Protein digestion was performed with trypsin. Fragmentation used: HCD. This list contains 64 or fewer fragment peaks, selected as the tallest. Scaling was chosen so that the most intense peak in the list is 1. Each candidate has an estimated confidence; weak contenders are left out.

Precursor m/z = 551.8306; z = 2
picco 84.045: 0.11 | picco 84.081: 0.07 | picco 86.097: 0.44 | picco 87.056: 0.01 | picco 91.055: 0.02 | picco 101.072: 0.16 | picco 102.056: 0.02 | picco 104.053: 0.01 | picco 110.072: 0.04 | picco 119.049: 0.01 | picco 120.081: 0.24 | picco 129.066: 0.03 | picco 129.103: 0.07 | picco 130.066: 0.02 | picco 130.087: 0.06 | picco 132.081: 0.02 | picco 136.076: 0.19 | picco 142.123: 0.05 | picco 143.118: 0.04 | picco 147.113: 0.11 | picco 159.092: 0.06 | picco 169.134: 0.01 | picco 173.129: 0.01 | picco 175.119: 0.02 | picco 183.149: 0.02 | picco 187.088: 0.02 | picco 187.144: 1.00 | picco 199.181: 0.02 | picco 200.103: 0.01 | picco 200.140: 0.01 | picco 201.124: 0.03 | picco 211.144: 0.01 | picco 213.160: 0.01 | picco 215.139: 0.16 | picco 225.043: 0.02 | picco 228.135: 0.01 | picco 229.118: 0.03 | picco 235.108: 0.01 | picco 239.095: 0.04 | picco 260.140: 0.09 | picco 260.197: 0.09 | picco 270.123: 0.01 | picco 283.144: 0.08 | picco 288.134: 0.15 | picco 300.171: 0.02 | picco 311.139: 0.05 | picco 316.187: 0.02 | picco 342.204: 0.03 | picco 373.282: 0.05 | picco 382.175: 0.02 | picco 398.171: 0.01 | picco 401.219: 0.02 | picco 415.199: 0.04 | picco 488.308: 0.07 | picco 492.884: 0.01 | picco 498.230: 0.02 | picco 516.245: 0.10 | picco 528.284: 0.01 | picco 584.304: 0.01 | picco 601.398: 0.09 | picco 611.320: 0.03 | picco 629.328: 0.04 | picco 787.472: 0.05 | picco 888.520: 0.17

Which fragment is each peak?
84.081 = imm. K-NH3, 86.097 = imm. L/I, 129.103 = y(1)-H2O, 130.087 = y(1)-NH3, 147.113 = y(1), 159.092 = imm. W, 187.144 = a(2), 201.124 = ID-CO internal, 215.139 = b(2), 229.118 = ID internal, 260.140 = TW-CO internal, 260.197 = y(2), 270.123 = TW-H2O internal, 288.134 = TW internal, 300.171 = WI internal, 316.187 = b(3), 342.204 = IDI internal, 373.282 = y(3), 401.219 = ITW internal, 415.199 = WID internal, 488.308 = y(4), 516.245 = TWID internal, 528.284 = WIDI internal, 601.398 = y(5), 787.472 = y(6), 888.520 = y(7)

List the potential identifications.
  TITWIDILK [confident]

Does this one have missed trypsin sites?
No site was missed.

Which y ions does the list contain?
y1, y2, y3, y4, y5, y6 and y7.

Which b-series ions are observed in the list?
b2 and b3.